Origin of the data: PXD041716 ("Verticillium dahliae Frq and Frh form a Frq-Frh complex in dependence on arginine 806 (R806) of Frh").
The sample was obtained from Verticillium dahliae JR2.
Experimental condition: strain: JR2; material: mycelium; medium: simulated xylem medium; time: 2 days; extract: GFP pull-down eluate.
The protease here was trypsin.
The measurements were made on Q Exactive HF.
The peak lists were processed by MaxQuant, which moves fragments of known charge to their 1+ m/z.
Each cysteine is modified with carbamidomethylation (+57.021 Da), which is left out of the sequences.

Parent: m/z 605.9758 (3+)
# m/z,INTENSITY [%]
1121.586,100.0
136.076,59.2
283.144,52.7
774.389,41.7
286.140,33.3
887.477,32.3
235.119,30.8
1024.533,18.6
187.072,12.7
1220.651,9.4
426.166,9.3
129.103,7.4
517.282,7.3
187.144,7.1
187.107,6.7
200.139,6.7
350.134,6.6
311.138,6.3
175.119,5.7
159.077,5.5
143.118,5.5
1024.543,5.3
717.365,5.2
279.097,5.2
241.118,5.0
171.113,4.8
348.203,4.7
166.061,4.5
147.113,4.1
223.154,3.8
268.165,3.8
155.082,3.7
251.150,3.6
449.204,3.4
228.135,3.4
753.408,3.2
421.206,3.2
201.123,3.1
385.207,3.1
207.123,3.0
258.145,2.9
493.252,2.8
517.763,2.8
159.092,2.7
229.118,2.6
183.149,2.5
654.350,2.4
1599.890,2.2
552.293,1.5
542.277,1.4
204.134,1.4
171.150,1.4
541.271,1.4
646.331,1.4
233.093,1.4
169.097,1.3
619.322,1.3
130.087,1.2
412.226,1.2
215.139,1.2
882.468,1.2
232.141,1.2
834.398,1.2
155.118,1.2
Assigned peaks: y1 (175.12), y2 (232.14), y4 (517.28), y5 (646.33), y6 (717.37), y7 (774.39), y8 (887.48), y9 (1024.53), y10 (1121.59), y11 (1220.65), b2 (311.14), b3 (426.17), y10-H2O²⁺ (552.29), b10-H2O²⁺ (541.27), a2 (283.14), int. AV-CO (143.12), int. DA-CO (159.08), int. AV (171.11), int. DA (187.07), int. PH-CO (207.12), int. HI-CO (223.15), int. PH (235.12), int. HI (251.15), int. YD (279.10), int. DAV (286.14), int. PHI (348.20), int. YDA (350.13), int. DAVV (385.21), int. YDAV (449.20), immonium Y (136.08), immonium W (159.09)
Top hit: FYDAVVPHIGAEWVGR (confidence 99%)
Elemental formula: C86H122N22O22
Calculated mass: 1814.9104 Da
Error: -2.7 ppm
Intensity explained: 83%
Bond coverage: 12 of 15
Taxon: Verticillium dahliae